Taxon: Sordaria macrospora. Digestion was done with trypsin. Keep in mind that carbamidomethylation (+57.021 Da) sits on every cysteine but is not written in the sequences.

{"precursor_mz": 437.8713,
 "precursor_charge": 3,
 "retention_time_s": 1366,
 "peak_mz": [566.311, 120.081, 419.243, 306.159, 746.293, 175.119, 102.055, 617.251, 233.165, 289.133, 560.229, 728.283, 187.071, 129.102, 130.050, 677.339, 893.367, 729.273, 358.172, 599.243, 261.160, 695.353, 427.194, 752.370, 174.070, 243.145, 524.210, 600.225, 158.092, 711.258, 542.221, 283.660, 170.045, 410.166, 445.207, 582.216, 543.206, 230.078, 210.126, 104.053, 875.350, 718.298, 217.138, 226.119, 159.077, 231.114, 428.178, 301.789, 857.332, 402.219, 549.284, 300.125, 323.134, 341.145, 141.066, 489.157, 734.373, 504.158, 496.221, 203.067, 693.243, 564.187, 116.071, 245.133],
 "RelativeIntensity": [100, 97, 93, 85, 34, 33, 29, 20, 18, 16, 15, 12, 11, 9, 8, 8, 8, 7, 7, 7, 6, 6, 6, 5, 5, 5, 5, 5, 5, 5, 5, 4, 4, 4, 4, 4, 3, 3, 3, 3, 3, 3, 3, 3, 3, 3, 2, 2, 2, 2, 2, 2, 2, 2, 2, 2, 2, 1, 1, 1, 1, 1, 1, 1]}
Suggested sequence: KNDSN[Deamidated]GEFIMR
Confidence: firm, 99%
Modified residues: deamidation on N5 | Molecular formula: C54H86N16O20S | Calculated monoisotopic mass: 1310.5925 Da | Precursor mass error: -0.3 ppm | Intensity explained: 92% | Bonds covered: 9 of 10 | Taxon: Sordaria macrospora | Residues whose order the peaks leave open: K1-N2
Labelled peaks: 175.119 (y1); 306.159 (y2); 419.243 (y3); 210.126 (y3^2); 566.311 (y4); 283.660 (y4^2); 695.353 (y5); 752.370 (y6); 243.145 (b2); 358.172 (b3); 445.207 (b4); 560.229 (b5); 617.251 (b6); 746.293 (b7); 893.367 (b8); 158.092 (y1-NH3); 289.133 (y2-NH3); 402.219 (y3-NH3); 549.284 (y4-NH3); 677.339 (y5-H2O); 226.119 (b2-NH3); 341.145 (b3-NH3); 427.194 (b4-H2O); 428.178 (b4-NH3); 542.221 (b5-H2O); 543.206 (b5-NH3); 599.243 (b6-H2O); 600.225 (b6-NH3); 300.125 (b6-H2O^2); 728.283 (b7-H2O); 729.273 (b7-NH3); 875.350 (b8-H2O); 718.298 (a7); 159.077 (internal GE-CO); 187.071 (internal GE); 203.067 (internal DS); 217.138 (internal IM-CO); 230.078 (internal ND); 233.165 (internal FI-CO); 245.133 (internal IM); 261.160 (internal FI); 102.055 (imm. E); 104.053 (imm. M); 120.081 (imm. F)